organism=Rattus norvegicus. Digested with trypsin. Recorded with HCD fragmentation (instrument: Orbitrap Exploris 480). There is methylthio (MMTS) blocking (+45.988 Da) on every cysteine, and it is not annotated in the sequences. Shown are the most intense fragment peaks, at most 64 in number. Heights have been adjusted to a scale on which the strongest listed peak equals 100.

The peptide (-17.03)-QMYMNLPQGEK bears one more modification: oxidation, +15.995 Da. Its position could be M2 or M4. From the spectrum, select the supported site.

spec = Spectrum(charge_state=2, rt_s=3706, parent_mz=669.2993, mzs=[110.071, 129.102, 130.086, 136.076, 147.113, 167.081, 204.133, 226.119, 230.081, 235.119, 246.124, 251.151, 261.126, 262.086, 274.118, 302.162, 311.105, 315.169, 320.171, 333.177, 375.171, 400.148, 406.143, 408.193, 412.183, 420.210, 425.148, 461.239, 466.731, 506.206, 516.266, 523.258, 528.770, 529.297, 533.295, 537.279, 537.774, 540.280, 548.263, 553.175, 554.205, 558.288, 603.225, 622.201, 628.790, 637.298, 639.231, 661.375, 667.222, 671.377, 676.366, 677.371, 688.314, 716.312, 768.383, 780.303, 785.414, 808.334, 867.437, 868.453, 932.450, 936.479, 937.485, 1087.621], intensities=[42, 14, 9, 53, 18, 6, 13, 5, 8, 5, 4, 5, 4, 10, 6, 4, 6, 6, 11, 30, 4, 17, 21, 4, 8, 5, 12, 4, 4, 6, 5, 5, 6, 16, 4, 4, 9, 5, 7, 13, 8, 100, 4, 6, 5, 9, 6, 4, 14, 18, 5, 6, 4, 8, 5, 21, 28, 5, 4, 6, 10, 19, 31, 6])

A modification at M4 accounts for b3 at 406.143, y9++ at 548.263 and y8 at 932.450, whereas one at M2 does not. M4 is the site: (-17.03)-QMYM(+15.99)NLPQGEK.

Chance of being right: 0.98
Labelled peaks: y1-H2O at 129.102, y1-NH3 at 130.086, immonium Y at 136.076, y1 at 147.113, internal-PQ at 226.119, internal-M(+15.99)N at 262.086, internal-YM(+15.99) at 311.105, y3-H2O at 315.169, y3 at 333.177, internal-M(+15.99)NL at 375.171, b3 at 406.143, internal-PQGE at 412.183, internal-YM(+15.99)N at 425.148, y4 at 461.239, y8++ at 466.731, y9-CH4SO++ at 516.266, y5-H2O at 540.280, y9++ at 548.263, b4 at 553.175, y5 at 558.288, b5-CH4SO at 603.225, p-CH4SO++ at 637.298, b5 at 667.222, y6 at 671.377, b6-CH4SO at 716.312, y7-NH3 at 768.383, b6 at 780.303, y7 at 785.414, y8-CH4SO at 868.453, y8 at 932.450
Further peaks fit a co-eluting peptide: LCHPYFPVEGK, charge 2, m/z 668.31; its peaks: y2 at 204.133, b3 at 400.148, y5 at 529.297, y6 at 676.366, y8 at 936.479